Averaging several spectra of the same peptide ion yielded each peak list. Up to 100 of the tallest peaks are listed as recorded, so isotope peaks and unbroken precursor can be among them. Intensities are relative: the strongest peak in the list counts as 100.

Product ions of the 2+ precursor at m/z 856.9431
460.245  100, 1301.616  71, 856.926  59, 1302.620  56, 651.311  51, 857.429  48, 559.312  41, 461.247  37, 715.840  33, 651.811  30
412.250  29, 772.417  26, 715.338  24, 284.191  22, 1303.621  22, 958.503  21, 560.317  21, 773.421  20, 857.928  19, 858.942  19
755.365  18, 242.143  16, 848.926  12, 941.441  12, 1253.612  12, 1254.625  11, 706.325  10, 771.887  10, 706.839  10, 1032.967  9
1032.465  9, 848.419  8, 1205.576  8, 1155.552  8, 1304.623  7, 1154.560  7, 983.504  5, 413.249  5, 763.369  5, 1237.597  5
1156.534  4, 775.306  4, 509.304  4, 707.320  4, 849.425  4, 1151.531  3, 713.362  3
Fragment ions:
460.25  y4
559.31  y5 +V
772.42  y7 +NV
958.50  y8 +W
1301.62  y11 +PDM
651.31  y11++
715.34  y12++ +Q
771.89  y13++ +L
284.19  b3 +GIL
412.25  b4 +Q
509.30  b5 +P
755.37  b7 +DM
941.44  b8 +W
1154.56  b10 +NV
1253.61  b11 +V
706.33  y12-H2O++
763.37  y13-NH3++
848.42  parent-NH3++
856.93  parent++
242.14  internal LQ
413.25  b4 isotope
461.25  y4 isotope
560.32  y5 isotope
651.81  y11++ isotope
715.84  y12++ isotope
773.42  y7 isotope
848.93  parent-NH3++ isotope
849.43  parent-NH3++ 2nd isotope
857.43  parent++ isotope
857.93  parent++ 2nd isotope
1155.55  b10 isotope
1254.63  b11 isotope
1302.62  y11 isotope
1303.62  y11 2nd isotope
1304.62  y11 3rd isotope
Call: GILQPDMWNVVPSTR
P(correct): 99%
Next best: none
Mods: none; Formula: C76H121N21O22S; Monoisotopic mass: 1711.8716 Da; Backbone bonds with an ion: 8 of 14

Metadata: Source organism: Zea mays. Fragmentation by CID.